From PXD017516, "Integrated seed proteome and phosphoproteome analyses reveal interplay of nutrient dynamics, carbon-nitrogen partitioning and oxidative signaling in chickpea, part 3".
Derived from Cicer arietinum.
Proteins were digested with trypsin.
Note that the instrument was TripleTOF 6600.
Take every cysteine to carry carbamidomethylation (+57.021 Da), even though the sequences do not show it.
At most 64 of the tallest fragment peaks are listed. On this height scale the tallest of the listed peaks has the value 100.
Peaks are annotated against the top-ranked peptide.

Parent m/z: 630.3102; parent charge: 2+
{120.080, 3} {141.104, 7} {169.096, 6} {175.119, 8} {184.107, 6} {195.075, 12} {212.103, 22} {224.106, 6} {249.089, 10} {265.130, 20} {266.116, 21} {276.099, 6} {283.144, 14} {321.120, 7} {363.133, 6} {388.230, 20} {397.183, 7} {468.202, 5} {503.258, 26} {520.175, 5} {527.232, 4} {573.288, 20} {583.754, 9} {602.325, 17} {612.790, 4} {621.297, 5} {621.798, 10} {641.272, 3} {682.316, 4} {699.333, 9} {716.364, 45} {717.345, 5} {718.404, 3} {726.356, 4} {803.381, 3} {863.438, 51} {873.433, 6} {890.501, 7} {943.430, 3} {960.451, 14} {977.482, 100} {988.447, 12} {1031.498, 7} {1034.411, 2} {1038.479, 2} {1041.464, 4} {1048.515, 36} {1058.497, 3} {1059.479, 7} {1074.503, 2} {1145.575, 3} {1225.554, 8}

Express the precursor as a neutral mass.
M = (m/z − 1.00728) × 2 = 1258.606 Da.

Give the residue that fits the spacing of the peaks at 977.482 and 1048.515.
The two peaks differ by 71.033; this matches alanine (A), residue mass 71.037.

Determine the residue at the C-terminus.
R, that is, arginine.

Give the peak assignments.
175.12,y1
388.23,y3
503.26,y4
602.33,y5
716.36,y6
863.44,y7
977.48,y8
1048.52,y9
1145.58,y10
573.29,y10²⁺
212.10,b2
283.14,b3
397.18,b4
960.45,y8-NH3
1031.50,y9-NH3
195.08,b2-NH3
265.13,b3-H2O
266.12,b3-NH3
641.27,b6-NH3
184.11,a2
621.80,parent-NH3²⁺
141.10,PA-CO internal
169.10,PA internal
120.08,F immonium

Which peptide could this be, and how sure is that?
NPANFNVDNVR
ID confidence: almost certain, 99%

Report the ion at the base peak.
m/z 977.482 is labelled y8, which refers to the last 8 residues (NFNVDNVR), charge 1+.